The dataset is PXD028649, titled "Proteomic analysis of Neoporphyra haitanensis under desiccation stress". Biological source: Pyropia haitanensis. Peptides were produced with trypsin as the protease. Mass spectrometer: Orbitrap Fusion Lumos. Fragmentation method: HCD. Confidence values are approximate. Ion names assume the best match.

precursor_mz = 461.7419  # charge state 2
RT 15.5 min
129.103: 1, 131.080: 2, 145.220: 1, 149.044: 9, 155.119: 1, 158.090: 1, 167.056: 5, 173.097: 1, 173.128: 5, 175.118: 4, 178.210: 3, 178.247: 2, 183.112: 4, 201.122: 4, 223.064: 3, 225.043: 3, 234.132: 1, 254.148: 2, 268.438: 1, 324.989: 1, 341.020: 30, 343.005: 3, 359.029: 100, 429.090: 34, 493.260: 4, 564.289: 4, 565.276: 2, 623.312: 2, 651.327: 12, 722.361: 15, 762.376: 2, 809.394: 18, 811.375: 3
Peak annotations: 175.118 is y1 +R; 493.260 is y4 +NFG; 564.289 is y5 +A; 651.327 is y6 +S; 722.361 is y7 +A; 809.394 is y8 +S; 201.122 is b2 +LS; 158.090 is y1-NH3; 183.112 is b2-H2O; 254.148 is b3-H2O; 173.128 is a2
Candidate: LSASANFGR
Match confidence: confident, 99%
Competing matches: none close
Elemental formula: C39H63N13O13
Calculated monoisotopic mass: 921.4668 Da
Precursor error: +2.6 ppm
Intensity explained: 25%
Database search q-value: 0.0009
From protein: Uncharacterized protein (I4F81_010924, A0ACC3CF97)
Position in protein: 229-237
Measured neutral mass: 921.469 Da